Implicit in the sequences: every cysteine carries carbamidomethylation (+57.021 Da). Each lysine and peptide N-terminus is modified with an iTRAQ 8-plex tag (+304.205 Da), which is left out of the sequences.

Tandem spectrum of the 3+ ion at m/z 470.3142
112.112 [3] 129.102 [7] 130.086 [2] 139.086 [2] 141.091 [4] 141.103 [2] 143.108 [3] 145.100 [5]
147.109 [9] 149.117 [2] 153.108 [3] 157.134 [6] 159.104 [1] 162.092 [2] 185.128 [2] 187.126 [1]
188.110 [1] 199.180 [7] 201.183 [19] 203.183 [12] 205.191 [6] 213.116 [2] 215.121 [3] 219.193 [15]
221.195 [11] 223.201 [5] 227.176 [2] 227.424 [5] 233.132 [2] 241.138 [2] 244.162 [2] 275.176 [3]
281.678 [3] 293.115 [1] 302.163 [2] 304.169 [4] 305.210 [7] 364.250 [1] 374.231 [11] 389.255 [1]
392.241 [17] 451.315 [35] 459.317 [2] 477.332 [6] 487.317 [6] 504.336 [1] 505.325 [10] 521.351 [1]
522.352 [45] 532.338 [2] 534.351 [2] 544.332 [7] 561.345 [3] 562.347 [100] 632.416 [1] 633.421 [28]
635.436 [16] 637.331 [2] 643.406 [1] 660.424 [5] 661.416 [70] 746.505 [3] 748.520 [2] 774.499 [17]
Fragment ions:
157.13,int. LA-CO
185.13,int. LA
199.18,int. IL-CO
227.18,int. IL
305.21,cleaved tag
364.25,a1
392.24,b1
451.32,y1
477.33,a2
487.32,b2-H2O
505.33,b2
522.35,y2
534.35,a3
544.33,b3-H2O
562.35,b3
633.42,a4
635.44,y3
643.41,b4-H2O
661.42,b4
746.51,a5
748.52,y4
774.50,b5
Putative peptide: SLGVILAK 0.99
Calculated monoisotopic mass: 1407.9275 Da
Intensity explained: 70%
Backbone bonds with an ion: 7 of 7
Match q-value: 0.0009
Observed mass: 1407.921 Da
Order not shown by the fragments: none

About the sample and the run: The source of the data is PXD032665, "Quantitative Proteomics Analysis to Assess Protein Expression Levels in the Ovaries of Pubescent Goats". The sample was taken from Capra hircus. Experimental condition: strain: Anhui white goat; material: ovary; itraq mix: prepubertal and pubertal ovaries. The peptides result from digestion with trypsin. Acquired on Q Exactive HF.